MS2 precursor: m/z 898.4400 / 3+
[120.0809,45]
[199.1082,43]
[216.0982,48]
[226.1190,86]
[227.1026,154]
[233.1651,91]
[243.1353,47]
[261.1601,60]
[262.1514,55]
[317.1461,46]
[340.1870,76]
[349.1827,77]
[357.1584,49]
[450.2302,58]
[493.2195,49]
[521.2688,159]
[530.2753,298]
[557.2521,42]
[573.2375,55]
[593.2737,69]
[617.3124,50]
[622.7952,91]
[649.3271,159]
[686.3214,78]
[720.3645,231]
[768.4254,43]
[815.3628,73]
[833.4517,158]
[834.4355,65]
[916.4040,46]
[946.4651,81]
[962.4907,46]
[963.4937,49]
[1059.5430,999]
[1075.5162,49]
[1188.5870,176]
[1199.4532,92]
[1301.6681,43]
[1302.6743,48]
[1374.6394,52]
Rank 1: LFPQMSEIETSQLEPEIAQATSSR isolated at M+1, 70%; or LFPQMSEIETSQ(deam)LEPEIAQATSSR, 20%
Deamidation and a 13C precursor both add about 1 Da.
Annotated peaks for the first candidate:
| m/z | ion |
|---|---|
| 262.1514 | y2 |
| 349.1827 | y3 |
| 450.2302 | y4 |
| 521.2688 | y5 |
| 649.3271 | y6 |
| 720.3645 | y7 |
| 833.4517 | y8 |
| 962.4907 | y9 |
| 1059.5430 | y10 |
| 530.2753 | y10^2 |
| 1188.5870 | y11 |
| 1301.6681 | y12 |
| 261.1601 | b2 |
| 617.3124 | b5 |
| 946.4651 | b8 |
| 1075.5162 | b9 |
| 233.1651 | a2 |
| 199.1082 | internal EP-CO |
| 216.0982 | internal SQ |
| 226.1190 | internal PQ |
| 227.1026 | internal EP |
| 243.1353 | internal EI |
| 317.1461 | internal TSQ |
| 340.1870 | internal LEP |
| 357.1584 | internal PQM |
| 573.2375 | internal PQMSE |
| 686.3214 | internal PQMSEI |
| 120.0809 | immonium F |
| 963.4937 | y9 13C |
| 1302.6743 | y12 13C |

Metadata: The sample was sourced from Homo sapiens. How were the ions fragmented? By HCD.